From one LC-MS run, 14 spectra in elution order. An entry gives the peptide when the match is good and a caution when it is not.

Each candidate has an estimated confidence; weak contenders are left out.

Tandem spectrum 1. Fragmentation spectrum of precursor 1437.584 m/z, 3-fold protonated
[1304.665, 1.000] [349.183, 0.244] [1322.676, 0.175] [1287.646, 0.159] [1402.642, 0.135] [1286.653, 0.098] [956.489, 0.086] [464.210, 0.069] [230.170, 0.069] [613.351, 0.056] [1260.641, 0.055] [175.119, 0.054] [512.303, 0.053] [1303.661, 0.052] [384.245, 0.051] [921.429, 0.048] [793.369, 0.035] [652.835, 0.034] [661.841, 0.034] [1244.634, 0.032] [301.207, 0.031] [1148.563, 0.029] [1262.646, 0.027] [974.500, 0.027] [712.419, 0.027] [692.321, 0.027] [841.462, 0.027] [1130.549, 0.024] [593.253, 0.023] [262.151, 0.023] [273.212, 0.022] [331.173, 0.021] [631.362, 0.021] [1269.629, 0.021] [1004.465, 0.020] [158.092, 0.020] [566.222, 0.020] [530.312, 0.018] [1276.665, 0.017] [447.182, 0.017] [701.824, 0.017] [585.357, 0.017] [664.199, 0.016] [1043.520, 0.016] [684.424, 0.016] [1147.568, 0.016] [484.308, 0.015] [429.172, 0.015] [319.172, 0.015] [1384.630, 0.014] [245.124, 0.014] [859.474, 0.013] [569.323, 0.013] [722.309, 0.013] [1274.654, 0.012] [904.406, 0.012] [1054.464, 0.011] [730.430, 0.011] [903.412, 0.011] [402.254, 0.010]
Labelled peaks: 175.119 [y1], 262.151 [y2], 319.172 [y3], 921.429 [y10], 158.092 [y1-NH3], 245.124 [y2-NH3], 903.412 [y10-H2O], 904.406 [y10-NH3], 230.170 [intact tag]
Shortlist:
* [TMT6plex]-GAGMGGMGDY[Phospho]SNPFDLFES[Phospho]LFEGMGGMGGMGGGMGSRGSR, probability 0.20
* [TMT6plex]-GAGMGGMGDY[Phospho]S[Phospho]NPFDLFESLFEGMGGMGGMGGGMGSRGSR, probability 0.20
* [TMT6plex]-GAGMGGMGDYS[Phospho]NPFDLFES[Phospho]LFEGMGGMGGMGGGMGSRGSR, probability 0.15
* something else, probability 0.45
Localization is not certain.

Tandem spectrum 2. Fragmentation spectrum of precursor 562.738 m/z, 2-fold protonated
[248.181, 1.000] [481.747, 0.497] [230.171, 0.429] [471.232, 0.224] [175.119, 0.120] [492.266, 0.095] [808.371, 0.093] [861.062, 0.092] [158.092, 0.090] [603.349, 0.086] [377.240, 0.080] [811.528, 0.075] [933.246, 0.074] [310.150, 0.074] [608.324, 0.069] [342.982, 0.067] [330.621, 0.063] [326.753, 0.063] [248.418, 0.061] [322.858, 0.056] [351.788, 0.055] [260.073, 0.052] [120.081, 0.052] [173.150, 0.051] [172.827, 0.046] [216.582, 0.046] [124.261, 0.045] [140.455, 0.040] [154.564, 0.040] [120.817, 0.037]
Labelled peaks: 175.119 [y1], 377.240 [b1], 492.266 [b2], 158.092 [y1-NH3], 120.081 [immonium F], 230.171 [intact tag]
Shortlist:
* [TMT6plex]-FDGS[Phospho]M[Oxidation]SR, probability 0.60
* [TMT6plex]-FDGSM[Oxidation]S[Phospho]R, probability 0.30
Localization is not certain.

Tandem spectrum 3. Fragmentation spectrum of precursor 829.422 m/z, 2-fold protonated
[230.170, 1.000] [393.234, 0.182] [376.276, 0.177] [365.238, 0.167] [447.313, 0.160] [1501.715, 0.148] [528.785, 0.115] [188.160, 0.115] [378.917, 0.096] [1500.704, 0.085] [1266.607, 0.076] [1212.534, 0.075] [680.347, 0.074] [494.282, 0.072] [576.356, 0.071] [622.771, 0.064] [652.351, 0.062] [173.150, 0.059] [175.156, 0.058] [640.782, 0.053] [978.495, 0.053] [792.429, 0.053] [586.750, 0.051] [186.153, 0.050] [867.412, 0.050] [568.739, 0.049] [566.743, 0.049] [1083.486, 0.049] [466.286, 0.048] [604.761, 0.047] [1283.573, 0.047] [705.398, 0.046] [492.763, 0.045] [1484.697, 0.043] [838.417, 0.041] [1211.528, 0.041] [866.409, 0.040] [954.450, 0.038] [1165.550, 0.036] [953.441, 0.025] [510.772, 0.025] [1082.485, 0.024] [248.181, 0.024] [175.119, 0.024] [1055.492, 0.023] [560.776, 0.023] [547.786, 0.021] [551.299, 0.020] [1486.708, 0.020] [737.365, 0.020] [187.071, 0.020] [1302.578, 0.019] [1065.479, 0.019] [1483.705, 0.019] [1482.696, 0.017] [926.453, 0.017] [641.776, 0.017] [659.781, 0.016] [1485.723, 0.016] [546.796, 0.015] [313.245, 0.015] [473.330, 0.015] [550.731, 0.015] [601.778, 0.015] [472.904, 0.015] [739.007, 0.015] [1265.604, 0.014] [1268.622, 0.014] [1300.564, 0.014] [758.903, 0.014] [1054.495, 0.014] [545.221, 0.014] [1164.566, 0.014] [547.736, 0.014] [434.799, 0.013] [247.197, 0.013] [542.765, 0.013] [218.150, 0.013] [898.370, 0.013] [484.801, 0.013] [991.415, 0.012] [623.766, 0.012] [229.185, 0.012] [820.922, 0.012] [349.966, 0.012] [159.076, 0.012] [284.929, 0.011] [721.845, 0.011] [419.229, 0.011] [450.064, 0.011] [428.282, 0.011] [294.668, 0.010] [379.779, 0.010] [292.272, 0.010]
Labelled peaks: 376.276 [y1], 447.313 [y2], 576.356 [y3], 705.398 [y4], 792.429 [y5], 978.495 [y7], 1164.566 [y9], 1265.604 [y10], 393.234 [b1], 494.282 [b2], 551.299 [b3], 680.347 [b4], 737.365 [b5], 866.409 [b6], 953.441 [b7], 1082.485 [b8], 1211.528 [b9], 365.238 [a1], 466.286 [a2], 652.351 [a4], 838.417 [a6], 1054.495 [a8], 230.170 [intact tag]
Shortlist:
* [TMT6plex]-YTGEGESEEAK[TMT6plex], probability 0.99
Elemental formula: C65[13C]8H114N14[15N]2O27 | Residues the ladder does not order: none

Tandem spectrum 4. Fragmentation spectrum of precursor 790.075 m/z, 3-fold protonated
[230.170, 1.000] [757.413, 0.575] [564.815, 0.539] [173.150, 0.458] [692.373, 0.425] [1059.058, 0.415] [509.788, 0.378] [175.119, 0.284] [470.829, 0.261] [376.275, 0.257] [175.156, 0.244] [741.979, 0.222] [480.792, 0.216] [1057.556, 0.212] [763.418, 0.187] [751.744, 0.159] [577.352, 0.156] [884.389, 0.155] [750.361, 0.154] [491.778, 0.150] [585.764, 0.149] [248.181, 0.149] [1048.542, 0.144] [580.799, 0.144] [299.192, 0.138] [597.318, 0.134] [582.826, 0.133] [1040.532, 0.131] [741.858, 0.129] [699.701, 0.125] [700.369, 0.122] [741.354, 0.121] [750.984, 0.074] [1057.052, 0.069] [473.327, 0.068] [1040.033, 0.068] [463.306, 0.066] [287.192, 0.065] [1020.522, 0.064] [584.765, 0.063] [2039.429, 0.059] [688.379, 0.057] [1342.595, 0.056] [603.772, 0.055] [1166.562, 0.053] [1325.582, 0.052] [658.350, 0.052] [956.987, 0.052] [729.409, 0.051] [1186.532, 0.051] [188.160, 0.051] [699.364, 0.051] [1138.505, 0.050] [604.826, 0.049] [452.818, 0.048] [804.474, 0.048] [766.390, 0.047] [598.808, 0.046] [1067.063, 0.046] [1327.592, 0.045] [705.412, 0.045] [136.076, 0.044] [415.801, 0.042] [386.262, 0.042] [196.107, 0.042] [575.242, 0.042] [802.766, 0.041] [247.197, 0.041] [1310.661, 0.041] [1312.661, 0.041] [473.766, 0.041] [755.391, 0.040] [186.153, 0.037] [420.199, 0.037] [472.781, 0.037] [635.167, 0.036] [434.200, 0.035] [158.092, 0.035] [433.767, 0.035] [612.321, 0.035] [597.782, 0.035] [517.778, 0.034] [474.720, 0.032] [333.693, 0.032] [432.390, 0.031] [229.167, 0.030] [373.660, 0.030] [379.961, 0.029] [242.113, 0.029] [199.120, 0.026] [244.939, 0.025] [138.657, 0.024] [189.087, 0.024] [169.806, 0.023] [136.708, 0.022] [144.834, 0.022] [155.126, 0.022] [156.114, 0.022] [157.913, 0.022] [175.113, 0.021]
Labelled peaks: 376.275 [y1], 463.306 [y2], 577.352 [y3], 705.412 [y4], 804.474 [y5], 480.792 [y6++], 688.379 [y4-NH3], 658.350 [y9-NH3++], 766.390 [y11-NH3++], 1310.661 [b10-H3PO4], 757.413 [precursor-H3PO4+++], 230.170 [intact tag]
Shortlist:
* [TMT6plex]-S[Phospho]PGRLSEEQDRVQNSK[TMT6plex], probability 0.85
* something else, probability 0.15
Elemental formula: C89[13C]8H165N28[15N]2O36P | Residues the ladder does not order: S1-D10

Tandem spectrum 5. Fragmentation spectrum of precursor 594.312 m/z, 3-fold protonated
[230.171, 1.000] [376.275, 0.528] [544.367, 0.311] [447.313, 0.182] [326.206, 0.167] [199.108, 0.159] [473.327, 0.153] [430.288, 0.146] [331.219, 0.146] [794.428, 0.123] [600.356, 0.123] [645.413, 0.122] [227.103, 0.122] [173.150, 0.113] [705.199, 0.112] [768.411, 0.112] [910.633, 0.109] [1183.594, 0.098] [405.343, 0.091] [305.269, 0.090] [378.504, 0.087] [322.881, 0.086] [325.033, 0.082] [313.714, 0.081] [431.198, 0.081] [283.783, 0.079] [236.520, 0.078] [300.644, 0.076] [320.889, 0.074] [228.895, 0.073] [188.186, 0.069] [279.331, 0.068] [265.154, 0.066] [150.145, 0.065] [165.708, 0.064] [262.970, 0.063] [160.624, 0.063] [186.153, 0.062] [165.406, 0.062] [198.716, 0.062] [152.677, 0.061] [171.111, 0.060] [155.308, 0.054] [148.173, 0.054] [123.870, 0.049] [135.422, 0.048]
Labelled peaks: 376.275 [y1], 447.313 [y2], 544.367 [y3], 645.413 [y4], 331.219 [b1], 430.288 [b2], 600.356 [b4-H3PO4], 230.171 [intact tag]
Shortlist:
* [TMT6plex]-TVTS[Phospho]PDPETPAK[TMT6plex], probability 0.80
* [TMT6plex]-TVT[Phospho]SPDPETPAK[TMT6plex], probability 0.15
Localization is not certain.

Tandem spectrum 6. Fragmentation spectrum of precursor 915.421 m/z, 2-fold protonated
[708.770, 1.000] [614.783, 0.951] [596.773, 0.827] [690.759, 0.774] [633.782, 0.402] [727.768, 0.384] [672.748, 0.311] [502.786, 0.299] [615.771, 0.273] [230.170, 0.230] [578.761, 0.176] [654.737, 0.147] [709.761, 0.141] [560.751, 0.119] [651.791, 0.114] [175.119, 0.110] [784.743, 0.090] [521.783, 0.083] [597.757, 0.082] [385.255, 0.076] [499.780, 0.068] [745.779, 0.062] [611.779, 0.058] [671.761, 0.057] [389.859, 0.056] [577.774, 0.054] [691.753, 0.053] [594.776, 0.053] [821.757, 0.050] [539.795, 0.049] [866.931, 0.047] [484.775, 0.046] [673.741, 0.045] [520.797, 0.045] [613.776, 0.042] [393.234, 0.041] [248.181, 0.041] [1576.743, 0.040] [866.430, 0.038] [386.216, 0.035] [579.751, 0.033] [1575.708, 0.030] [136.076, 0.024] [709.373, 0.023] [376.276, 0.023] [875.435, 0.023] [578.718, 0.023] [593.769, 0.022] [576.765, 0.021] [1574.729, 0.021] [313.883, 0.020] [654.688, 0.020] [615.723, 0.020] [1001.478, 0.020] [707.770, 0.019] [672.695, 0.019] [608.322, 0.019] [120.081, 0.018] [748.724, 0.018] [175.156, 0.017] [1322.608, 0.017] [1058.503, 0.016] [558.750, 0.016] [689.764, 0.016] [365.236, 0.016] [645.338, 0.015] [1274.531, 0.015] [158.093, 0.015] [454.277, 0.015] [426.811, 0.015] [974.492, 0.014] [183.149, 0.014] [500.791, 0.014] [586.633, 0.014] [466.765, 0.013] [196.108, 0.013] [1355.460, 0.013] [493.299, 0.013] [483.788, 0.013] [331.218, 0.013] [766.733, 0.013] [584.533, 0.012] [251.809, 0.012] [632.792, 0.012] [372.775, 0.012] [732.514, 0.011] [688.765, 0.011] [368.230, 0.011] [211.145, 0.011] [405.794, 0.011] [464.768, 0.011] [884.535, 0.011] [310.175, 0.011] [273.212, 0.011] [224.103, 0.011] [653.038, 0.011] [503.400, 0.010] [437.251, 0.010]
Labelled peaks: 175.119 [y1], 385.255 [y3], 393.234 [b1], 608.322 [b3], 709.373 [b4], 1001.478 [b6], 1058.503 [b7], 158.093 [y1-NH3], 368.230 [y3-NH3], 454.277 [y4-H3PO4], 365.236 [a1], 493.299 [a2], 866.430 [precursor-H3PO4++], 136.076 [immonium Y], 230.170 [intact tag], 866.931 [precursor-H3PO4++ iso1]
Shortlist:
* [TMT6plex]-YQSTYEGYGS[Phospho]PIR, probability 0.85
* [TMT6plex]-YQSTYEGY[Phospho]GSPIR, probability 0.05
Localization is not certain.
Elemental formula: C76[13C]4H118N18[15N]O28P | Residues the ladder does not order: Q2-S3, Y5-E6, Y8-S10, P11-I12

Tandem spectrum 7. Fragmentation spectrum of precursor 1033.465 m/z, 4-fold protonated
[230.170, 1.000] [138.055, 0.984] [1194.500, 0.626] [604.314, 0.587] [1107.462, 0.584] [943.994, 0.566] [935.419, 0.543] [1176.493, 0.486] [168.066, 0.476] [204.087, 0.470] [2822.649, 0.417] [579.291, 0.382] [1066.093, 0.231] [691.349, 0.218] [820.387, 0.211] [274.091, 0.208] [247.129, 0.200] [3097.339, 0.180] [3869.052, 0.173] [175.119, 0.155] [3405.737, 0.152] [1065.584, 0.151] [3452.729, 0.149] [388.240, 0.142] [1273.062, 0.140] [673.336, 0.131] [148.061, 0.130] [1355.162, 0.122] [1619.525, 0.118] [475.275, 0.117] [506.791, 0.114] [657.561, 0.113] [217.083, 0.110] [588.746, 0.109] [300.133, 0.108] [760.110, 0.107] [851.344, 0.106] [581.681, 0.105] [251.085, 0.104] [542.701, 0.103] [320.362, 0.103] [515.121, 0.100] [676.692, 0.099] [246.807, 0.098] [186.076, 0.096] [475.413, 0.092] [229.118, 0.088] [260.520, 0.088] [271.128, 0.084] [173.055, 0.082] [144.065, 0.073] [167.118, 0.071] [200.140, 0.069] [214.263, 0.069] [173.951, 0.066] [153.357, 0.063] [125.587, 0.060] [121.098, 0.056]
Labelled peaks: 148.061 [y1], 247.129 [y2], 388.240 [b2], 475.275 [b3], 604.314 [b4], 691.349 [b5], 820.387 [b6], 935.419 [b7], 1107.462 [b9], 1194.500 [b10], 3097.339 [b26], 229.118 [y2-H2O], 673.336 [b5-H2O], 1176.493 [b10-H2O], 300.133 [internal-ANN], 230.170 [intact tag]
Shortlist:
* [TMT6plex]-SASESEDGDSVEANNASEDGDTVEDK[TMT6plex]NTSEENIVE, probability 0.90
Elemental formula: C158[13C]8H262N42[15N]2O78 | Residues the ladder does not order: S1-A2, G8-D9, V11-K26, N27-I33

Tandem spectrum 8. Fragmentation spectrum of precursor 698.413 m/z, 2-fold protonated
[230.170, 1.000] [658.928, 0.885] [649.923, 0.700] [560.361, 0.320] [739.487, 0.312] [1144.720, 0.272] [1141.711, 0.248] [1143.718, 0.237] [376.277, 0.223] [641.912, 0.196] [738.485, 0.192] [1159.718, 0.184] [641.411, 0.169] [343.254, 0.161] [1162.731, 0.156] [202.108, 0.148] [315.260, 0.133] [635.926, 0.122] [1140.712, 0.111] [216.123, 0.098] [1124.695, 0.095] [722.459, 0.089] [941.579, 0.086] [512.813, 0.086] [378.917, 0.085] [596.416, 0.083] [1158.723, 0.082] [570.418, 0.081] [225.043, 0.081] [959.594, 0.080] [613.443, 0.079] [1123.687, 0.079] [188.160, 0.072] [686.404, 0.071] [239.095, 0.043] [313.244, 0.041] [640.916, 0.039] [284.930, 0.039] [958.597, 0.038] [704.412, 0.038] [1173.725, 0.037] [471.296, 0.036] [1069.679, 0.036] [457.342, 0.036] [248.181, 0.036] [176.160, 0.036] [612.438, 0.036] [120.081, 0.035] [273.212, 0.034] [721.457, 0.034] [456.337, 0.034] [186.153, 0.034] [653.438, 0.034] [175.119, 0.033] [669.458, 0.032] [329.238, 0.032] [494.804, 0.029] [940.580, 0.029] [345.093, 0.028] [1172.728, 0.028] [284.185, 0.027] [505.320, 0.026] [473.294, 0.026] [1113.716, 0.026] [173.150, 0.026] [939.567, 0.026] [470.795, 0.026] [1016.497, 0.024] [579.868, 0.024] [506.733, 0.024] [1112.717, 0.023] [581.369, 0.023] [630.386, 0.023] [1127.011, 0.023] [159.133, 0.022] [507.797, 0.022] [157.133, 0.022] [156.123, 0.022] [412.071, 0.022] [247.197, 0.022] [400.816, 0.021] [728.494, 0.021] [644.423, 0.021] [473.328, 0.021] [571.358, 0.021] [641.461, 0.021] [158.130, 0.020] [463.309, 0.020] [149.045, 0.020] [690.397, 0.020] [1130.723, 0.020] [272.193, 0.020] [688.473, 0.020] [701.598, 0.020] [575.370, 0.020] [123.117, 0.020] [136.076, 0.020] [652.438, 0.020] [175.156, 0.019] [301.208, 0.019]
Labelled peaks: 376.277 [y1], 463.309 [y2], 560.361 [y3], 343.254 [b1], 456.337 [b2], 612.438 [b3], 669.458 [b4], 686.404 [y5-H3PO4], 652.438 [b4-NH3], 738.485 [b5-H3PO4], 315.260 [a1], 641.461 [a4], 230.170 [intact tag]
Shortlist:
* [TMT6plex]-ILRGS[Phospho]PSK[TMT6plex], probability 0.90
Elemental formula: C53[13C]8H109N14[15N]2O18P | Residues the ladder does not order: none

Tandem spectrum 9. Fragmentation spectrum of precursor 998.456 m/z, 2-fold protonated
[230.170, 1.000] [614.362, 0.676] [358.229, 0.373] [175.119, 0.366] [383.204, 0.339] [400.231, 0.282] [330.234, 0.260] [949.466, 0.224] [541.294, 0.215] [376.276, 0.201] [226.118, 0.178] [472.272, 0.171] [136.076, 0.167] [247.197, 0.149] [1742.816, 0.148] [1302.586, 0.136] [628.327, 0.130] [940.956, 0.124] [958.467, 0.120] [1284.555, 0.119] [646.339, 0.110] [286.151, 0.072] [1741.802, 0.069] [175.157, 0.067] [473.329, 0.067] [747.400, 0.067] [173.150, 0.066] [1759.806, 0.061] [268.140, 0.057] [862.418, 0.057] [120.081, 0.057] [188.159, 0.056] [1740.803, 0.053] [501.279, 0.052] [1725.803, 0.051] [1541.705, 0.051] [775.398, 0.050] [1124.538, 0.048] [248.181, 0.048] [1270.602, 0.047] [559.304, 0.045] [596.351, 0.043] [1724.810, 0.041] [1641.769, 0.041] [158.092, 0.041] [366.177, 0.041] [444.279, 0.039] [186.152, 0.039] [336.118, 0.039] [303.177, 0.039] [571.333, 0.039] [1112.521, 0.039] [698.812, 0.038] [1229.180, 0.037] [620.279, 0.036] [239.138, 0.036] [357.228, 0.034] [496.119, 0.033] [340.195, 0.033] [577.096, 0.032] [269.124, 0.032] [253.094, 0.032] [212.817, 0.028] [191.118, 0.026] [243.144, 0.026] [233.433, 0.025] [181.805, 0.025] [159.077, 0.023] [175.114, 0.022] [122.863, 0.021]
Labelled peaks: 175.119 [y1], 303.177 [y2], 400.231 [y3], 501.279 [y4], 614.362 [y5], 949.466 [y8], 1270.602 [y11], 358.229 [b1], 472.272 [b2], 559.304 [b3], 158.092 [y1-NH3], 286.151 [y2-NH3], 383.204 [y3-NH3], 596.351 [y5-H2O], 541.294 [b3-H2O], 628.327 [b4-H3PO4], 775.398 [b5-H3PO4], 862.418 [b6-H3PO4], 1112.521 [b8-H3PO4], 330.234 [a1], 444.279 [a2], 226.118 [internal-PQ], 336.118 [internal-YGD], 120.081 [immonium F], 136.076 [immonium Y], 230.170 [intact tag]
Shortlist:
* [TMT6plex]-QNSS[Phospho]FSSYGDLTPQR, probability 0.70
* [TMT6plex]-QNSSFS[Phospho]SYGDLTPQR, probability 0.15
* [TMT6plex]-QNS[Phospho]SFSSYGDLTPQR, probability 0.10
Localization is not certain.

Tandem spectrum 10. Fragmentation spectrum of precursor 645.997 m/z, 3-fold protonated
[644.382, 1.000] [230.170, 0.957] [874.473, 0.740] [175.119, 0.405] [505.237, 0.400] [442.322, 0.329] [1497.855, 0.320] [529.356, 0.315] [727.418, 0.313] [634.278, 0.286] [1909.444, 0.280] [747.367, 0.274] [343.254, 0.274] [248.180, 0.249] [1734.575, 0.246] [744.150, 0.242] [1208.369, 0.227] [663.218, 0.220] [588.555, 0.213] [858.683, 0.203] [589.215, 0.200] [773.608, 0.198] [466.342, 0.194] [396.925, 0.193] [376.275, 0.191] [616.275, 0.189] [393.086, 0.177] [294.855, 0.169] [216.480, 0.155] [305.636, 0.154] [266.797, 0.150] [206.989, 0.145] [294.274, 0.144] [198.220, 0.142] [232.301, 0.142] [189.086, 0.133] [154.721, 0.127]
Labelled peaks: 175.119 [y1], 505.237 [y4], 634.278 [y5], 747.367 [y6], 343.254 [b1], 442.322 [b2], 529.356 [b3], 644.382 [b4], 874.473 [b6], 616.275 [y5-H2O], 727.418 [b5-H2O], 230.170 [intact tag]
Shortlist:
* [TMT6plex]-LVSDTEVSELETNDR, probability 0.99
Elemental formula: C77[13C]4H135N20[15N]O33 | Residues the ladder does not order: T5-E6, V7-E9, T12-D14

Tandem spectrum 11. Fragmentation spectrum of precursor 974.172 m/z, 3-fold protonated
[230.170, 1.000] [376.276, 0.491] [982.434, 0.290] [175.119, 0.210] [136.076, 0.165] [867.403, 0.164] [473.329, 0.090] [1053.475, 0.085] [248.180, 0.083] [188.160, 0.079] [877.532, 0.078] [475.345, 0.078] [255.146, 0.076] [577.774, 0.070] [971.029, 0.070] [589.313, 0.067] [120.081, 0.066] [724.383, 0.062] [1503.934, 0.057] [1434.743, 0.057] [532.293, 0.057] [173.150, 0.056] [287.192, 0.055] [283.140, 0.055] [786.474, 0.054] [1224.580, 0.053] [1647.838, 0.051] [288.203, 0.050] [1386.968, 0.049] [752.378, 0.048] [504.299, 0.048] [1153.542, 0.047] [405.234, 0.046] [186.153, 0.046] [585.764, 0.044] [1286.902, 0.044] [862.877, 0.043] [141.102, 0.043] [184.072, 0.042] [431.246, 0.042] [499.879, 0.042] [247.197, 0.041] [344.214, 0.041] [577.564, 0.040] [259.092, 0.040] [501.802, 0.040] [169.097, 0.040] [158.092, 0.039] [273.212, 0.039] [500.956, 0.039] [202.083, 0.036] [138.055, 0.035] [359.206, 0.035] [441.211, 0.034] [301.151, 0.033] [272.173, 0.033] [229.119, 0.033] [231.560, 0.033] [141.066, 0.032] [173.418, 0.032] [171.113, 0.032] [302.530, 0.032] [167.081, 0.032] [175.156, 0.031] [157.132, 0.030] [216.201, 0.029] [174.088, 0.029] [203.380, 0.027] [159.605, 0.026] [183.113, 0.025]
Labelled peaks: 376.276 [y1], 475.345 [y2], 287.192 [b1], 344.214 [b2], 431.246 [b3], 532.293 [b4], 589.313 [b5], 752.378 [b6], 867.403 [b7], 504.299 [a4], 724.383 [a6], 283.140 [internal-PAGG], 136.076 [immonium Y], 230.170 [intact tag]
Shortlist:
* [TMT6plex]-GGSTGYDNAVALPAGGRGDEEELVK[TMT6plex], probability 0.90
Elemental formula: C119[13C]8H204N32[15N]2O44 | Residues the ladder does not order: N8-L23

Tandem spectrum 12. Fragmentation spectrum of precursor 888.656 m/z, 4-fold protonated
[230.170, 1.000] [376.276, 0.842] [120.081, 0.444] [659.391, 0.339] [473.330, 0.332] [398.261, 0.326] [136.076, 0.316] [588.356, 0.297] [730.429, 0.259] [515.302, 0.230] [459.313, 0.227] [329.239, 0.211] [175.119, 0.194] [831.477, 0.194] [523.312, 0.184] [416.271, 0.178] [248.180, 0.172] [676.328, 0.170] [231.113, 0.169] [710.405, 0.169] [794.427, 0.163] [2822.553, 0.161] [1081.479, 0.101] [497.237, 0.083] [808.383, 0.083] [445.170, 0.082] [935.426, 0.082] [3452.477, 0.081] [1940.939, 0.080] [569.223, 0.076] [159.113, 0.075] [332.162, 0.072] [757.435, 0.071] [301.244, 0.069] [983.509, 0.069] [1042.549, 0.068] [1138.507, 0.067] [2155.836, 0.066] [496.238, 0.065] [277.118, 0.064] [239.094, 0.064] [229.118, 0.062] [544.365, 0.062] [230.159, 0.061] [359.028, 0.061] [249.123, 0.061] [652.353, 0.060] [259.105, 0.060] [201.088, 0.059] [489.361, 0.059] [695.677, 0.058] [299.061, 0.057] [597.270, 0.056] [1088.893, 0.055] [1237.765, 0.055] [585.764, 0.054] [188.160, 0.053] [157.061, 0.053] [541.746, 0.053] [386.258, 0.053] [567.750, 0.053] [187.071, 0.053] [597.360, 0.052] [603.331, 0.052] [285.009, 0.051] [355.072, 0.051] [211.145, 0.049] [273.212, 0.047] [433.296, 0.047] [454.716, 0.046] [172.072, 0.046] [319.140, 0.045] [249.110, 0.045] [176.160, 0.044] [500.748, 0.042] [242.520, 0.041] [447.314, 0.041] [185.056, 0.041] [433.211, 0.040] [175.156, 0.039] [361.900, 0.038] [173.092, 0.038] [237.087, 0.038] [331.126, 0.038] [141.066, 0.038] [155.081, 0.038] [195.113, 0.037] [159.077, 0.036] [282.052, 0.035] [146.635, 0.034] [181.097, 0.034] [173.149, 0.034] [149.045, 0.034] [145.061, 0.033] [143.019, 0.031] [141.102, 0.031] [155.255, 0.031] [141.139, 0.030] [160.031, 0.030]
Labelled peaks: 376.276 [y1], 523.312 [y2], 652.353 [y3], 794.427 [y5], 1042.549 [y7], 329.239 [b1], 496.238 [b2], 808.383 [b5], 1081.479 [b8], 1138.507 [b9], 459.313 [y2-CH4SO], 588.356 [y3-CH4SO], 659.391 [y4-CH4SO], 730.429 [y5-CH4SO], 831.477 [y6-CH4SO], 398.261 [b2-H3PO4], 676.328 [b4-H2O], 710.405 [b5-H3PO4], 983.509 [b8-H3PO4], 301.244 [a1], 259.105 [internal-NSG], 319.140 [internal-FGN], 331.126 [internal-NSE], 433.211 [internal-VEFG], 120.081 [immonium F], 136.076 [immonium Y], 230.170 [intact tag]
Shortlist:
* [TMT6plex]-VS[Phospho]PTNSGEGNSSAYSVEFGNSEFTAAEM[Oxidation]K[TMT6plex], probability 0.85
* something else, probability 0.15
Elemental formula: C142[13C]8H230N35[15N]2O58PS | Residues the ladder does not order: P3-N5, S6-E8, N10-E22, F23-T24

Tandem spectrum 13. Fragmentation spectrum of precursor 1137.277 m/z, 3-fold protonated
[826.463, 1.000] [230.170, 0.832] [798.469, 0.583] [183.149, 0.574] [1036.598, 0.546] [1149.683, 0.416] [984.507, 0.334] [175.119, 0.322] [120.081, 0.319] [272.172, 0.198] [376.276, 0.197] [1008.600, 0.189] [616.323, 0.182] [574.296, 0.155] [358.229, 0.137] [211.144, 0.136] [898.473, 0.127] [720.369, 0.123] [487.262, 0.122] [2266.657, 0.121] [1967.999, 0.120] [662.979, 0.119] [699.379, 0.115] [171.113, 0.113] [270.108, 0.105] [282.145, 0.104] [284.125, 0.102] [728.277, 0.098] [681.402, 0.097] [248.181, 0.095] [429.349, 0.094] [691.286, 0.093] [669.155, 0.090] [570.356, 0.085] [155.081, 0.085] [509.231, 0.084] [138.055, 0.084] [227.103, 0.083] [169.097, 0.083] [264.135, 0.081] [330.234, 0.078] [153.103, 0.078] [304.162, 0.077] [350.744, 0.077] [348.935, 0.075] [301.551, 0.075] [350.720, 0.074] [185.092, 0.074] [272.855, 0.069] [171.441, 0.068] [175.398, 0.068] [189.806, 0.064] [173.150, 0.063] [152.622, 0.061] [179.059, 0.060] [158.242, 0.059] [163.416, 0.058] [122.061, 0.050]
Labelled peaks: 175.119 [y1], 272.172 [y2], 487.262 [y5], 574.296 [y6], 898.473 [y9], 358.229 [b1], 616.323 [b4], 826.463 [b6], 1036.598 [b8], 1149.683 [b9], 330.234 [a1], 798.469 [a6], 1008.600 [a8], 230.170 [intact tag]
Shortlist:
* [TMT6plex]-QNSGPIPILPTTGLITSGPITS[Phospho]GPLNSSGAPR, probability 0.20
* [TMT6plex]-QNSGPIPILPTT[Phospho]GLITSGPITSGPLNSSGAPR, probability 0.20
* [TMT6plex]-QNSGPIPILPT[Phospho]TGLITSGPITSGPLNSSGAPR, probability 0.15
* [TMT6plex]-QNSGPIPILPTTGLITSGPIT[Phospho]SGPLNSSGAPR, probability 0.10
* something else, probability 0.35
Localization is not certain.

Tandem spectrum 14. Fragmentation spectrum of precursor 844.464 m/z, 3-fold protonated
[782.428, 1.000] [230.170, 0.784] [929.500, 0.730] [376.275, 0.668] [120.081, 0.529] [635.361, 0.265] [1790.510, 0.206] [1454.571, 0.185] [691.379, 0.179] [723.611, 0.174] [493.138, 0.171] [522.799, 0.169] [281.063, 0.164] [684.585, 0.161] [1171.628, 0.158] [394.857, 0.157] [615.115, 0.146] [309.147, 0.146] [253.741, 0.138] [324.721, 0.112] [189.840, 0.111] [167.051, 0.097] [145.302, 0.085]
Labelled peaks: 376.275 [y1], 691.379 [y4], 635.361 [b3], 782.428 [b4], 929.500 [b5], 1171.628 [b7], 120.081 [immonium F], 230.170 [intact tag]
Shortlist:
* [TMT6plex]-LYEFFLESAGEILVEADK[TMT6plex], probability 0.90
Elemental formula: C113[13C]8H185N21[15N]2O35 | Residues the ladder does not order: L1-E3, L6-E7, S8-V14, E15-D17

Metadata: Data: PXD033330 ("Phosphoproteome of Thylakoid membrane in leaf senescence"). The sample is from Arabidopsis thaliana. The study asks how the thylakoid kinase STN7 affects leaf senescence in Arabidopsis. Thylakoid membrane proteomes and phosphoproteomes from wild type and stn7 mutant leaves across senescence were compared using 6-plex TMT labelling, with all conditions mixed in each run. Thylakoid membrane proteins digested, TMT 6-plex labelled, mid-pH RPLC fractionated (24 concatenated fractions, 12 combined for Fe3+-NTA IMAC phosphopeptide enrichment); nanoLC (100 cm C18, 240 min gradient) Q Exactive HCD data-dependent acquisition. Experimental condition: material: leaf thylakoid membrane; extract: phosphopeptides (Fe3+-NTA IMAC enrichment); fraction: 03. Digestion of the proteins employed trypsin. MS/MS acquired on Q Exactive.